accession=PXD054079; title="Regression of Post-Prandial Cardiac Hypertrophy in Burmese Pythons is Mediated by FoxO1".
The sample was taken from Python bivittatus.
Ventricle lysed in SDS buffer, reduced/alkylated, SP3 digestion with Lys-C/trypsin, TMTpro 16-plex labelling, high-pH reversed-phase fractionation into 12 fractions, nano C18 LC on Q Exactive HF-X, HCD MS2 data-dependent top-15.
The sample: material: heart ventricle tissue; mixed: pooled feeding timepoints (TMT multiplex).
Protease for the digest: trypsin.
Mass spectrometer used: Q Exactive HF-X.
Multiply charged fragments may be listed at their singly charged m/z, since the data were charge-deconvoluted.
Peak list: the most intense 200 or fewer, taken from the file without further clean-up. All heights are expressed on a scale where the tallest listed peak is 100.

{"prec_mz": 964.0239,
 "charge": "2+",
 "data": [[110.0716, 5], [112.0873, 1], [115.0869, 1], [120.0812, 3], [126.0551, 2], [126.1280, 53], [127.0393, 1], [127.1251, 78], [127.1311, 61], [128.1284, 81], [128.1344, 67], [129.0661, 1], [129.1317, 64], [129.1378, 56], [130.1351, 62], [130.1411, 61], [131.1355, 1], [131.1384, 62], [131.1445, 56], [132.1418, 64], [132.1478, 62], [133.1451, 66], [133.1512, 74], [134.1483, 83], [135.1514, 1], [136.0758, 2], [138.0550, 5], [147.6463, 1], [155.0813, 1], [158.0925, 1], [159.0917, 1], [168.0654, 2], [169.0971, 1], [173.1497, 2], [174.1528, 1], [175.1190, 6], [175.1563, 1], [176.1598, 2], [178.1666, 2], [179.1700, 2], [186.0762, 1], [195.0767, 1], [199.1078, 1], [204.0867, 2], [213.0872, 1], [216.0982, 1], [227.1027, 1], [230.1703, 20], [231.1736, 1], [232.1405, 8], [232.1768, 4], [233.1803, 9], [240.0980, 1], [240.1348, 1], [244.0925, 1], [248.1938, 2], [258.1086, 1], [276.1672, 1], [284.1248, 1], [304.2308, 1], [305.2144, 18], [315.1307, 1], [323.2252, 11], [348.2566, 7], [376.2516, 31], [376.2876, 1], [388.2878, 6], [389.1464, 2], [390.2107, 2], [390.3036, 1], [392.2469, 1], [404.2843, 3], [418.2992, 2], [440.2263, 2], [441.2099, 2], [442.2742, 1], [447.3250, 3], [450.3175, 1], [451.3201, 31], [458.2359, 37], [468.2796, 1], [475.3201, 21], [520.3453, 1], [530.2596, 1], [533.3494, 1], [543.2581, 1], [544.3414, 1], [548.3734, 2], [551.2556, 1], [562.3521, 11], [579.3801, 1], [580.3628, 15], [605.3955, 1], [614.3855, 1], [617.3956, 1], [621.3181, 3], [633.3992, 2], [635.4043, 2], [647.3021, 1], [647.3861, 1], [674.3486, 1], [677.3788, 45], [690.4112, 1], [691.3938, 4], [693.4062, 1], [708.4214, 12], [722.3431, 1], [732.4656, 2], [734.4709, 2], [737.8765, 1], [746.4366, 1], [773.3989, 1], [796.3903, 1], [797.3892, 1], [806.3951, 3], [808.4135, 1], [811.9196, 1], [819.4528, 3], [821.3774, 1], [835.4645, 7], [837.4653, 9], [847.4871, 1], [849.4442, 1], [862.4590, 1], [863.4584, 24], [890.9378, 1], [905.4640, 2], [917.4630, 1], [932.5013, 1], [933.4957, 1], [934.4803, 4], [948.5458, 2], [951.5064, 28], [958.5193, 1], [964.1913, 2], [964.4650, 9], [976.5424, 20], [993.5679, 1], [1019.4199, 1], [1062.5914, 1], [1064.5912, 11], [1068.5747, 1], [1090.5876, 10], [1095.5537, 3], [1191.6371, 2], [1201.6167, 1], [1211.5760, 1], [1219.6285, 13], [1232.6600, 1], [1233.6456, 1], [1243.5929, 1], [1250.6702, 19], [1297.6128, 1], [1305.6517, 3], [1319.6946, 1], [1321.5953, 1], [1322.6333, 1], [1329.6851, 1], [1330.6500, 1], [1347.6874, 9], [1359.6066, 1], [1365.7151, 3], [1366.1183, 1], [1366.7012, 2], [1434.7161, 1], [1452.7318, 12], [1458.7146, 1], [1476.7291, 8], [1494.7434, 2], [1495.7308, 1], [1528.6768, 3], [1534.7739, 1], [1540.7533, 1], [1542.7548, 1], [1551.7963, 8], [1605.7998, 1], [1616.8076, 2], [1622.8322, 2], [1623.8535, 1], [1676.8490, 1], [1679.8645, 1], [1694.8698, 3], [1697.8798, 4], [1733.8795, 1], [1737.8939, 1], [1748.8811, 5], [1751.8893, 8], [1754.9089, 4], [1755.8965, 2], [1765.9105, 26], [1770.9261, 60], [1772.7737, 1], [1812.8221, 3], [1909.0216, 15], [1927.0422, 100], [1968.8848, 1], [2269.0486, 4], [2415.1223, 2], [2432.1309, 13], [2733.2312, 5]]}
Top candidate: (tmtpro)-AVSDWINEQEK(tmtpro)
How sure: almost certain, 99%
Modified residues: a TMTpro tag on the N-terminus and a TMTpro tag on K11
Chemical formula: C73[13C]14H137N17[15N]4O27
Calculated mass: 1926.0344 Da
Precursor mass error: -0.6 ppm
Bonds covered: 10 of 10
Protein match: Interleukin enhancer-binding factor 3 isoform X1 (ILF3, A0A9F3QTR3)
Location: 44-54
Organism: Python bivittatus
Order not shown by the fragments: none
Assigned peaks: 451.3201 y1; 580.3628 y2; 708.4214 y3; 837.4653 y4; 951.5064 y5; 1064.5912 y6; 1250.6702 y7; 1452.7318 y9; 1551.7963 y10; 376.2516 b1; 475.3201 b2; 562.3521 b3; 677.3788 b4; 863.4584 b5; 976.5424 b6; 1090.5876 b7; 1219.6285 b8; 1347.6874 b9; 1476.7291 b10; 690.4112 y3-H2O; 691.3938 y3-NH3; 819.4528 y4-H2O; 933.4957 y5-H2O; 934.4803 y5-NH3; 1232.6600 y7-H2O; 1233.6456 y7-NH3; 674.3486 y8-H2O 2+; 1434.7161 y9-H2O; 1534.7739 y10-NH3; 544.3414 b3-H2O; 1201.6167 b8-H2O; 1329.6851 b9-H2O; 1330.6500 b9-NH3; 1458.7146 b10-H2O; 348.2566 a1; 447.3250 a2; 835.4645 a5; 948.5458 a6; 1062.5914 a7; 1191.6371 a8; 1319.6946 a9; 1927.0422 precursor; 216.0982 internal NE-CO; 240.0980 internal EQ-H2O; 244.0925 internal NE; 258.1086 internal EQ; 389.1464 internal SDW; 543.2581 internal WINE; 159.0917 immonium W; 305.2144 tag ion; 126.1280 reporter ion; 127.1251 reporter ion; 127.1311 reporter ion; 128.1284 reporter ion; 128.1344 reporter ion; 129.1317 reporter ion; 129.1378 reporter ion; 130.1351 reporter ion; 130.1411 reporter ion; 131.1355 reporter ion; 131.1384 reporter ion; 131.1445 reporter ion; 132.1418 reporter ion; 132.1478 reporter ion; 133.1451 reporter ion; 133.1512 reporter ion; 134.1483 reporter ion; 135.1514 reporter ion